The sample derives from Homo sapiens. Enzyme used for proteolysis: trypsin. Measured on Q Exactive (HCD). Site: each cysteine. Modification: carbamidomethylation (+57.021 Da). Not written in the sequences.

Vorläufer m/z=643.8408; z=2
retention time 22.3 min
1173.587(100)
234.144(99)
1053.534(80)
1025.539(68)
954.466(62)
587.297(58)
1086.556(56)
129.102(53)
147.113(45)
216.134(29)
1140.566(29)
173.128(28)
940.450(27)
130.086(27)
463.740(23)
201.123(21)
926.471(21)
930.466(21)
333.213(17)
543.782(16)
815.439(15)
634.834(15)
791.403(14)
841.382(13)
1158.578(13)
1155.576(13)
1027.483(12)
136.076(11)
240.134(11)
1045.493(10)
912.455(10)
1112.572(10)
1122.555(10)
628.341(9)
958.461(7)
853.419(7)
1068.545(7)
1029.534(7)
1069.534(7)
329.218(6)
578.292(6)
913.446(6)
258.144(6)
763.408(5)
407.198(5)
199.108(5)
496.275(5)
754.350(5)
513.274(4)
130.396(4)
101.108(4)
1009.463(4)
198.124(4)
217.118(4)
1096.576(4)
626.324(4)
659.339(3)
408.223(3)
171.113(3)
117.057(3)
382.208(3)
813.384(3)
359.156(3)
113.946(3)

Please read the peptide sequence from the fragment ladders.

Neutral precursor mass: 1285.667 Da, from m/z 643.8408 at charge 2+.

Here is the y series, read from the C-terminus and starting from water plus a proton (19.018):
y1 147.113: +128.095 = K
y2 234.144: +87.031 = S
y3 333.213: +99.069 = V
y4 496.275: +163.062 = Y
y5 659.339: +163.064 = Y
y6 815.439: +156.100 = R
y7 930.466: +115.027 = D
y8 1029.534: +99.068 = V
y9 1086.556: +57.022 = G
y10 1173.587: +87.031 = S
Between the last y ion and the whole peptide (MH+): 113.09 = L/I

b ions: N-terminus first, starting mass one proton (1.007):
b2 201.123: +200.116 = a mass that would fit L/I + S, or T + V
b3 258.144: +57.021 = G
b? 628.341: +370.197 = unidentified residues
b? 791.403: +163.062 = Y
b? 954.466: +163.063 = Y
b? 1053.534: +99.068 = V
b? 1140.566: +87.032 = S
End of the b ladder to MH+ - H2O: 128.10 = K

The match is the peptide ISGVDRYYVSK. Its calculated mass is 1285.667 Da. The steps do not tell L from I, so the letters chosen there are not shown by the ladders.

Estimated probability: 0.99
Annotated peaks:
immonium K	101.108
y1-H2O	129.102
y1-NH3	130.086
immonium Y	136.076
y1	147.113
a2	173.128
b2	201.123
y2-H2O	216.134
y2-NH3	217.118
y2	234.144
b3-H2O	240.134
b3	258.144
y3	333.213
int(SGVD)	359.156
y6²⁺	408.223
y4	496.275
y9²⁺	543.782
y10-H2O²⁺	578.292
y10²⁺	587.297
b6	628.341
precursor-H2O²⁺	634.834
y5	659.339
a7	763.408
b7	791.403
y6	815.439
y7-H2O	912.455
y7-NH3	913.446
a8	926.471
y7	930.466
b8	954.466
a9	1025.539
y8	1029.534
b9	1053.534
y9-H2O	1068.545
y9-NH3	1069.534
y9	1086.556
a10	1112.572
b10-H2O	1122.555
b10	1140.566
y10-H2O	1155.576
y10	1173.587